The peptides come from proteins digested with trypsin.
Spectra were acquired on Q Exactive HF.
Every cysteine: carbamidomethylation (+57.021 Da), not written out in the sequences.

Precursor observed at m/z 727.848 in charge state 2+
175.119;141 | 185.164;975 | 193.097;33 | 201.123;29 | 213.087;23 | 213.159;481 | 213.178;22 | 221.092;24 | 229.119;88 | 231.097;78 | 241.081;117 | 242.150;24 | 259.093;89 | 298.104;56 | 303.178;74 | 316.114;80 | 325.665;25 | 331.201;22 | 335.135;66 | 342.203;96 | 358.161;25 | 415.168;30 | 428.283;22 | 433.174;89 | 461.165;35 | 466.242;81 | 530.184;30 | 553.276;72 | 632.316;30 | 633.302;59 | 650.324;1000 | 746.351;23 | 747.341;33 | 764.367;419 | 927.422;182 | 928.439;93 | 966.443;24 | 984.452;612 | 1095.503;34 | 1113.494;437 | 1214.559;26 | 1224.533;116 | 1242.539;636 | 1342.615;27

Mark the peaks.
mz,ion
175.119,y1 +R
303.178,y3 +GA
466.242,y4 +Y
553.276,y5 +S
650.324,y6 +P
325.665,y6^2+
764.367,y7 +N
927.422,y8 +Y
984.452,y9 +G
1113.494,y10 +E
1242.539,y11 +E
213.159,b2 +LV
342.203,b3 +E
632.316,y6-H2O
633.302,y6-NH3
746.351,y7-H2O
747.341,y7-NH3
966.443,y9-H2O
1224.533,y11-H2O
185.164,a2
193.097,int. GY-CO
201.123,int. VE-CO
221.092,int. GY
229.119,int. VE
231.097,int. EE-CO
241.081,int. EE-H2O
259.093,int. EE
298.104,int. EEG-H2O
316.114,int. EEG
335.135,int. GYN
358.161,int. VEE

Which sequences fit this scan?
LVEEGYNPSYGAR
Assignment confidence: very high, 99%

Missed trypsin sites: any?
No missed sites.